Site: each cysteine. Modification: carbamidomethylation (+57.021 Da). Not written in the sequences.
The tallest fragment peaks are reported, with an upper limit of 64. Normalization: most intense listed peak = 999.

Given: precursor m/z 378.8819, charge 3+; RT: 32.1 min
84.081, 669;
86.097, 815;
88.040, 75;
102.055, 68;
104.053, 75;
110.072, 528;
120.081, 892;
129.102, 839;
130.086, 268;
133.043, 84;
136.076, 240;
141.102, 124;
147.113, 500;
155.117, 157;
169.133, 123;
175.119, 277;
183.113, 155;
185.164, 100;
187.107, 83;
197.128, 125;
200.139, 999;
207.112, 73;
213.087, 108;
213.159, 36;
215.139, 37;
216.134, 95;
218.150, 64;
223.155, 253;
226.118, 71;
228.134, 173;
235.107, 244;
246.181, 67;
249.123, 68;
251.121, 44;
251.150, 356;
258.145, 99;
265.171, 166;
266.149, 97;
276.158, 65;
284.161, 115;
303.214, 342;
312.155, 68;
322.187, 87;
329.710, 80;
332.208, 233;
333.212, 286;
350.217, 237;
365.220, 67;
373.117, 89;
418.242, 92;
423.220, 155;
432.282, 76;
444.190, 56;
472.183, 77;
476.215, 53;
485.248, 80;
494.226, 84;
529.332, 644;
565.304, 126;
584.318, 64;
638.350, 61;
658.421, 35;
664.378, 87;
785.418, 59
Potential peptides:
1) HLVFSKFEK 99%
Formula: C55H83N13O13
Explained intensity: 49%
Protein: Regulator of G-protein signaling 7 (DPMN_034342, A0A9D4M6N8)
Residues: 13-21
Neutral mass: 1133.624 Da
Residues whose order the peaks leave open: H1-L2
Assignments:
84.081, 669 = immonium K-17;
86.097, 815 = immonium L/I;
88.040, 75 = ?;
102.055, 68 = immonium E;
104.053, 75 = ?;
110.072, 528 = immonium H;
120.081, 892 = immonium F;
129.102, 839 = y1-18;
130.086, 268 = y1-17;
133.043, 84 = ?;
136.076, 240 = ?;
141.102, 124 = ?;
147.113, 500 = y1;
155.117, 157 = ?;
169.133, 123 = ?;
175.119, 277 = ?;
183.113, 155 = ?;
185.164, 100 = ?;
187.107, 83 = ?;
197.128, 125 = ?;
200.139, 999 = ?;
207.112, 73 = ?;
213.087, 108 = ?;
213.159, 36 = ?;
215.139, 37 = ?;
216.134, 95 = ?;
218.150, 64 = ?;
223.155, 253 = a2;
226.118, 71 = ?;
228.134, 173 = ?;
235.107, 244 = ?;
246.181, 67 = ?;
249.123, 68 = ?;
251.121, 44 = ?;
251.150, 356 = b2;
258.145, 99 = y2-18;
265.171, 166 = ?;
266.149, 97 = ?;
276.158, 65 = y2;
284.161, 115 = ?;
303.214, 342 = ?;
312.155, 68 = ?;
322.187, 87 = ?;
329.710, 80 = ?;
332.208, 233 = b3-18;
333.212, 286 = ?;
350.217, 237 = b3;
365.220, 67 = ?;
373.117, 89 = ?;
418.242, 92 = ?;
423.220, 155 = y3;
432.282, 76 = ?;
444.190, 56 = ?;
472.183, 77 = ?;
476.215, 53 = ?;
485.248, 80 = ?;
494.226, 84 = ?;
529.332, 644 = ?;
565.304, 126 = ?;
584.318, 64 = b5;
638.350, 61 = y5;
658.421, 35 = ?;
664.378, 87 = ?;
785.418, 59 = y6
Likely also present: CPDVVFDKR, 3+, precursor 379.19. Ions: 175.119 y1 | 303.214 y2 | 373.117 b3 | 418.242 y3 | 472.183 b4 | 664.378 y5

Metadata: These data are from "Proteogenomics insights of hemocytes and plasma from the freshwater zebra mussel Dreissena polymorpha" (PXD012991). Species: Dreissena polymorpha. Peptides were produced with trypsin as the protease. Spectra were acquired on Q Exactive.